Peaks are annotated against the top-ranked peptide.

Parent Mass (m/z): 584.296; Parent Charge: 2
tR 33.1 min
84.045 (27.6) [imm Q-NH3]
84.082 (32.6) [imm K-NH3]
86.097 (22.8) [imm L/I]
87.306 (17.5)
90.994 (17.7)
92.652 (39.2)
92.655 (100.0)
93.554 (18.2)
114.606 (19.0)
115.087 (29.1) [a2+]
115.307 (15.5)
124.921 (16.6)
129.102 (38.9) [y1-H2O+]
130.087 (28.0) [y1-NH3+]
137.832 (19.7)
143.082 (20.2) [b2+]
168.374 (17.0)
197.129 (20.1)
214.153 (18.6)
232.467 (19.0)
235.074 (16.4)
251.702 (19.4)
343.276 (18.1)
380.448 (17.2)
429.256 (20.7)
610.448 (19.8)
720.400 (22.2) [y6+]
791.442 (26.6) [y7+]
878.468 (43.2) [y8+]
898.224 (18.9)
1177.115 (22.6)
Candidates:
#1 AAM(ox)SAGQQFIK (90%)
Modifications: oxidation on M3 | Formula: C50H82N14O16S | Matched intensity: 37% | Bonds covered: 4 of 10 | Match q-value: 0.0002 | Source protein: Scinderin like b (scinlb, A0A671XT38) | Location: 354-364 | Organism: Sparus aurata | Precursor neutral mass: 1166.577 Da

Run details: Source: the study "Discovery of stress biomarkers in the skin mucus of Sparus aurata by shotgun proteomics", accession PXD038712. Species sampled: Sparus aurata. Sample details: material: skin mucus; treatment: hypoxia. Digestion was done with trypsin. These spectra were measured on Q Exactive.